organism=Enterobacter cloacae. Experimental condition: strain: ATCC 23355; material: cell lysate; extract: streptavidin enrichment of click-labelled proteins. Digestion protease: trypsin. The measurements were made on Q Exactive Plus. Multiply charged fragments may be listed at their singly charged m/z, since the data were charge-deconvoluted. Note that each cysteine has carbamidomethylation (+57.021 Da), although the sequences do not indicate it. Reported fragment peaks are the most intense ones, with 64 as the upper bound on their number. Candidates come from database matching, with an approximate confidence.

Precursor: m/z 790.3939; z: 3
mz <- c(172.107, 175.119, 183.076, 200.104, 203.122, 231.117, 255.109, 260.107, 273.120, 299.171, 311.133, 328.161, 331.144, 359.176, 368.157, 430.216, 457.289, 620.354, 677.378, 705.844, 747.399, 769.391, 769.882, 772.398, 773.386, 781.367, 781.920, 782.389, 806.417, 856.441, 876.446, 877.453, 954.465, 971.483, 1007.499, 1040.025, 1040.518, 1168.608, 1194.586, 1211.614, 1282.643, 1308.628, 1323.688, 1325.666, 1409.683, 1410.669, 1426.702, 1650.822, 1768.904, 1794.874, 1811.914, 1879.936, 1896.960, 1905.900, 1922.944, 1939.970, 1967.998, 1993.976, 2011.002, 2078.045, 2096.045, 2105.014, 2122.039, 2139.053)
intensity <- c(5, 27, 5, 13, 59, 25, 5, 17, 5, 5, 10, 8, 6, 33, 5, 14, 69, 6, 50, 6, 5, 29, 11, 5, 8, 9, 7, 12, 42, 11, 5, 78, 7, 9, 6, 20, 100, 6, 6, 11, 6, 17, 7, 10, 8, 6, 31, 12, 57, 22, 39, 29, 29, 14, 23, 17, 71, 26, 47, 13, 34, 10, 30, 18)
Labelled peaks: y1 175.119 | y4 457.289 | y5 620.354 | y6 677.378 | y7 806.417 | y8 877.453 | y9 1040.518 | y10 1211.614 | y11 1325.666 | y12 1426.702 | y16 1811.914 | y17 1939.970 | y18 2011.002 | y19 2139.053 | b2 231.117 | b3 359.176 | b4 430.216 | b14++ 782.389 | y3-NH3++ 172.107 | y10-NH3 1194.586 | y11-NH3 1308.628 | y12-NH3 1409.683 | y14-NH3 1650.822 | y16-NH3 1794.874 | y17-NH3 1922.944 | y18-NH3 1993.976 | y19-NH3 2122.039 | b14-H2O++ 773.386 | a2 203.122 | internal QA 200.104 | internal QGS-H2O 255.109 | internal MQ 260.107 | internal QGS 273.120 | internal QAQ 328.161 | internal MQA 331.144
Putative IDs:
1. VMQAQGSQLTNK[Carbamyl]YAEGYPGKR [90%]
Calculated monoisotopic mass: 2368.1594 Da | Precursor mass error: +0.2 ppm | Explained intensity: 67% | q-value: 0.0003 | Order taken from the database: V1-M2, G6-L9, P18-K20